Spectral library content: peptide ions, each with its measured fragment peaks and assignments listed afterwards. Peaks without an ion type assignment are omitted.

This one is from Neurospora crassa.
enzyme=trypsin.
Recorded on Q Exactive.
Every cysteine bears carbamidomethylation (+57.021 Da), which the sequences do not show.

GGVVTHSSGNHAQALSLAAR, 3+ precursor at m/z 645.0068
[
101.071 | 7 [immonium Q]
110.072 | 100 [immonium H]
175.119 | 39 [y1]
186.125 | 8 [a3]
200.103 | 4 [internal AQ]
201.124 | 15 [internal VT]
214.119 | 56 [b3]
225.097 | 9 [internal HS]
239.114 | 21 [internal TH]
313.184 | 6 [b4]
430.277 | 10 [y4]
517.241 | 12 [b11++]
517.309 | 29 [y5]
552.762 | 7 [b12++]
630.394 | 29 [y6]
683.343 | 8 [y14-NH3++]
691.861 | 23 [y14++]
701.430 | 39 [y7]
751.874 | 7 [y15-NH3++]
760.393 | 17 [y15++]
810.908 | 9 [y16++]
812.460 | 11 [y8-NH3]
829.490 | 53 [y8]
896.422 | 17 [b10]
900.531 | 41 [y9]
1037.580 | 8 [y10]
1295.672 | 4 [y13]
]
Certainty: high

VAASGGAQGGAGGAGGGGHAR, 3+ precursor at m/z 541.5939
[
101.072 | 16 [immonium Q]
110.072 | 36 [immonium H]
115.087 | 19 [internal AA-CO]
143.082 | 19 [internal AA]
143.118 | 100 [a2]
171.113 | 84 [b2]
175.119 | 99 [y1]
186.088 | 15 [internal QG]
277.644 | 17 [y6++]
306.155 | 20 [y7++]
554.278 | 25 [y6]
611.300 | 75 [y7]
682.343 | 21 [y8]
739.359 | 21 [y9]
796.382 | 63 [y10]
867.417 | 17 [y11]
924.438 | 23 [y12]
981.462 | 60 [y13]
]
Certainty: high

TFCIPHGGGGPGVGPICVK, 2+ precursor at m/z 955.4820
[
110.072 | 18 [immonium H]
127.087 | 7 [internal GP-CO]
129.103 | 22 [y1-H2O]
130.087 | 20 [y1-NH3]
133.043 | 100 [immonium C(cam)]
147.113 | 25 [y1]
155.082 | 7 [internal GP]
183.150 | 22 [internal IP-CO]
207.124 | 13 [internal PH-CO]
211.145 | 7 [internal IP]
221.129 | 40 [a2]
232.111 | 21 [internal CV-CO]
235.120 | 45 [internal PH]
249.123 | 34 [b2]
260.106 | 12 [internal CV]
406.215 | 42 [y3]
409.153 | 60 [b3]
463.201 | 7 [internal PHGGGG]
616.350 | 21 [y5]
646.332 | 24 [y14++]
673.372 | 48 [y6]
694.854 | 19 [y15++]
926.501 | 17 [y9]
1097.566 | 13 [y12]
1154.601 | 45 [y13]
1291.637 | 16 [y14]
1294.579 | 13 [b14]
1388.715 | 41 [y15]
]
Certainty: fairly high